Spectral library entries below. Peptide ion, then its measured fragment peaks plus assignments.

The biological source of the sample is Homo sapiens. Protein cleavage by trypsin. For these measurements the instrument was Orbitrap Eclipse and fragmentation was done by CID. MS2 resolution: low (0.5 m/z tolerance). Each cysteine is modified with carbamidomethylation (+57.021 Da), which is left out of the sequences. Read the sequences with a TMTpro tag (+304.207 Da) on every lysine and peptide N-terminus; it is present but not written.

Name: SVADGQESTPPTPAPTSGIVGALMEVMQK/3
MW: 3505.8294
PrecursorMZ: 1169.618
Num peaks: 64
451.3 29 y1
562.3 13 b3
579.4 27 y2
677.4 22 b4
710.4 43 y3
809.5 20 y4
862.4 13 b6
933.1 29 y15^2
938.5 30 y5
976.2 31
977.1 14
991.5 26 b7
1017.3 59 y17^2
1018.3 24
1067.7 17 y18^2
1069.6 25 y6
1070.5 12 y6 iso1
1078.5 22 b8
1116.3 11 y19^2
1117.5 17
1143.5 42
1144.6 14
1146.8 12
1151.6 12 a9
1155.8 11 y20-H2O^2
1179.6 100 b9
1180.6 40 b9 iso1
1182.6 12 y7
1213.8 12
1215.5 47 y21^2
1216.4 22
1219.7 14 b23^2
1259.7 15 b10-NH3
1266.3 15
1285.8 42
1286.7 15
1299.6 13
1301.6 17
1302.5 18
1310.7 20 y9
1323.4 35 y23^2
1350.4 11
1367.0 21
1390.8 15
1399.5 33 b26^2
1400.3 10
1409.7 38 y10
1410.6 15 y10 iso1
1455.9 13 b27-H2O^2
1463.5 16
1464.6 44 b27^2
1465.4 22
1474.7 32 b12
1475.8 19 b12 iso1
1519.9 18 b28-H2O^2
1520.8 18
1618.9 17
1619.8 15
1642.8 23 b14
1643.8 11 b14 iso1
1750.0 22 y14-H2O
1750.9 16 y14-H2O iso1
1877.9 18
1878.9 19
Confidence in the match: very high, 99%